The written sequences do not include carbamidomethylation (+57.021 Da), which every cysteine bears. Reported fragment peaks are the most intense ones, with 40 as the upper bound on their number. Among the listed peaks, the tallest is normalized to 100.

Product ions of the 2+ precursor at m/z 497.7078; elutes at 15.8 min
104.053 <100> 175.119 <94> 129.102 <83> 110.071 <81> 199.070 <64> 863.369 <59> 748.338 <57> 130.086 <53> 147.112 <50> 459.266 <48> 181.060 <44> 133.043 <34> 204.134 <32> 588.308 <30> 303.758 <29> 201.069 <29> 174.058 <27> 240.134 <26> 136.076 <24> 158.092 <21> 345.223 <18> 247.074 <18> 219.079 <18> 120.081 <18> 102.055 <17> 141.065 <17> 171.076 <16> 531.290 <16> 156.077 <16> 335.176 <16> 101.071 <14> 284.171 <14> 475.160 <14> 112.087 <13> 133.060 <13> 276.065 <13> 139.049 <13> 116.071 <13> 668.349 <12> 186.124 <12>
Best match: MDCENAVR (0.99)
Mods: only the fixed ones
Calculated mass: 993.4008 Da
Mass error: +0.2 ppm
Bonds covered: 6 of 7
From protein: Junctophilin (jp, Q966S5)
Species: Drosophila melanogaster
Order taken from the database: A6-V7
What each peak is:
104.053 <100>[imm(M)] 175.119 <94>[y1] 129.102 <83>[?] 110.071 <81>[?] 199.070 <64>[?] 863.369 <59>[y7] 748.338 <57>[y6] 130.086 <53>[?] 147.112 <50>[?] 459.266 <48>[y4] 181.060 <44>[?] 133.043 <34>[imm(C(cam))] 204.134 <32>[?] 588.308 <30>[y5] 303.758 <29>[?] 201.069 <29>[?] 174.058 <27>[?] 240.134 <26>[?] 136.076 <24>[?] 158.092 <21>[y1-NH3] 345.223 <18>[y3] 247.074 <18>[b2] 219.079 <18>[a2] 120.081 <18>[?] 102.055 <17>[imm(E)] 141.065 <17>[?] 171.076 <16>[?] 531.290 <16>[?] 156.077 <16>[?] 335.176 <16>[?] 101.071 <14>[?] 284.171 <14>[?] 475.160 <14>[internal CENA] 112.087 <13>[imm(R-NH3)] 133.060 <13>[?] 276.065 <13>[?] 139.049 <13>[?] 116.071 <13>[?] 668.349 <12>[?] 186.124 <12>[?]

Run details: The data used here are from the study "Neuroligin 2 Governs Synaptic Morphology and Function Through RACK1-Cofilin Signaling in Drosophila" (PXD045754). The sample material stems from Drosophila melanogaster. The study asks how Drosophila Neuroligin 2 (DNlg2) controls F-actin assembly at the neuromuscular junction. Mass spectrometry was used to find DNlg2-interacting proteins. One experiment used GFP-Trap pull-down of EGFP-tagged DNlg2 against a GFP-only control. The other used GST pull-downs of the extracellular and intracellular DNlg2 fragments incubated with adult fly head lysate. Sample conditions: extract: affinity pull-down. Protease used: trypsin. MS2 spectra: HCD, acquired on Q Exactive.